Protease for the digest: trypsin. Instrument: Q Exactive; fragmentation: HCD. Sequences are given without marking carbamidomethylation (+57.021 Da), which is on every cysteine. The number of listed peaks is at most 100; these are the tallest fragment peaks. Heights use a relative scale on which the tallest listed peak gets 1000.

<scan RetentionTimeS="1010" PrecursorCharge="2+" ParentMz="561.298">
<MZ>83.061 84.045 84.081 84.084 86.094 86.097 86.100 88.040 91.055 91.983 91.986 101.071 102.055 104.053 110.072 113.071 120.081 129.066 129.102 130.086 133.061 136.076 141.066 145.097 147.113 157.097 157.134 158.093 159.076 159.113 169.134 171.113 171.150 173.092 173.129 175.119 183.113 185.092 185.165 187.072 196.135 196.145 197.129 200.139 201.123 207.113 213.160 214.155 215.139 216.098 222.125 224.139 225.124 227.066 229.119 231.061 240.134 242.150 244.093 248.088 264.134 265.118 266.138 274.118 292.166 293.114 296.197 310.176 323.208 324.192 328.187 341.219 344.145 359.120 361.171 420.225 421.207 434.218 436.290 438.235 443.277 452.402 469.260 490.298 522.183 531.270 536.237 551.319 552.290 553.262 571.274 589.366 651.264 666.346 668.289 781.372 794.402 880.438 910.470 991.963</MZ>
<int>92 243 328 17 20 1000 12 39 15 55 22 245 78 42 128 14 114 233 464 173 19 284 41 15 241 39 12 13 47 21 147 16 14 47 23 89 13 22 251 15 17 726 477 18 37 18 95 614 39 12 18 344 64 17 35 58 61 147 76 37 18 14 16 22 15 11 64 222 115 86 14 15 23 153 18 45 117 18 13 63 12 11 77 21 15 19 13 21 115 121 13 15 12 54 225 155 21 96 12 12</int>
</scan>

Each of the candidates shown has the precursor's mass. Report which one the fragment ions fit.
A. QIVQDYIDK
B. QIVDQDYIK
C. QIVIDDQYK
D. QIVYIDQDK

C, namely QIVIDDQYK. Match counts for b and y ions: 5 for A, 6 for B, 9 for C and 5 for D.

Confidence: almost certain, 99%
Peaks accounted for: {"84.05": "imm(Q-NH3)", "84.08": "imm(K-NH3)", "86.10": "imm(L/I)", "88.04": "imm(D)", "101.07": "a1", "129.10": "y1-H2O", "130.09": "y1-NH3", "136.08": "imm(Y)", "147.11": "y1", "185.17": "int. IV-CO", "201.12": "int. ID-CO", "213.16": "int. IV", "214.16": "a2", "216.10": "int. DQ-CO", "224.14": "b2-H2O", "225.12": "b2-NH3", "229.12": "int. ID", "231.06": "int. DD", "242.15": "b2", "244.09": "int. DQ", "292.17": "y2-H2O", "310.18": "y2", "323.21": "b3-H2O", "324.19": "b3-NH3", "328.19": "int. VID", "341.22": "b3", "344.15": "int. IDD", "359.12": "int. DDQ", "420.23": "y3-H2O", "421.21": "y3-NH3", "436.29": "b4-H2O", "438.24": "y3", "522.18": "int. DDQY", "536.24": "y4-NH3", "551.32": "b5-H2O", "552.29": "parent-H2O²⁺", "553.26": "y4", "651.26": "y5-NH3", "666.35": "b6-H2O", "668.29": "y5", "781.37": "y6", "794.40": "b7-H2O", "880.44": "y7"}